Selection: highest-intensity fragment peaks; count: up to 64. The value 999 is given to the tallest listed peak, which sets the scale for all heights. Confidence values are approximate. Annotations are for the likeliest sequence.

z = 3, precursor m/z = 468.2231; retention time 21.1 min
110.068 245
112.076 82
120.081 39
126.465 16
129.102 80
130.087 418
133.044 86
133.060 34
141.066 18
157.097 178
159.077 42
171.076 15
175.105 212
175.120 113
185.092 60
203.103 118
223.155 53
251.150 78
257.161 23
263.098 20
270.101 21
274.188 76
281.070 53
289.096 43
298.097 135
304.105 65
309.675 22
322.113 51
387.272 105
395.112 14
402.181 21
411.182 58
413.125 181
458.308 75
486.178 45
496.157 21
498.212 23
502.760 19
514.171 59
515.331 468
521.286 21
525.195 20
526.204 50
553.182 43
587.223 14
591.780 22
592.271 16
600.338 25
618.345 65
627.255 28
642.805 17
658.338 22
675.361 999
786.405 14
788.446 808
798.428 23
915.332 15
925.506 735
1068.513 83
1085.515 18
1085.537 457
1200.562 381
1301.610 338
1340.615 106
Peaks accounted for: {"C(cam) immonium": 133.04, "a_2": 175.11, "y_1": 175.12, "b_2-H2O": 185.09, "b_2": 203.10, "internal HL-CO": 223.16, "internal HL": 251.15, "y_2-NH3": 257.16, "internal C(cam)H-CO": 270.10, "y_2": 274.19, "internal C(cam)GA": 289.10, "internal C(cam)H": 298.10, "y_3": 387.27, "internal LC(cam)GA": 402.18, "internal C(cam)HL": 411.18, "internal DC(cam)H": 413.13, "y_4": 458.31, "internal TDC(cam)H": 514.17, "y_5": 515.33, "internal DC(cam)HL": 526.20, "y_10-H2O²⁺": 591.78, "y_10-NH3²⁺": 592.27, "y_6-NH3": 658.34, "y_6": 675.36, "y_7": 788.45, "y_8": 925.51, "y_9-NH3": 1068.51, "y_9": 1085.54, "y_10": 1200.56, "y_11": 1301.61}
Assignment: TTDC(cam)HLC(cam)GAIVR
ID confidence: near certain
PTMs: carbamidomethylation on C4 and carbamidomethylation on C7
Chemical formula: C56H95N19O19S2
Theoretical neutral mass: 1401.6493 Da
Precursor error: -1.3 ppm
Share of listed intensity explained: 76%
Bond coverage: 11 of 11
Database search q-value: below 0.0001
Measured neutral mass: 1401.647 Da
Order taken from the database: none

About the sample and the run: The sample was prepared from Sordaria macrospora. Recorded for this sample: strain: R19027 (wild type); genotype: wild type; genome: PRJNA391581; material: mycelium; time: 7 days; medium: BMM liquid medium; method: trypsin digestion, pH 8. The enzyme used for digestion was trypsin.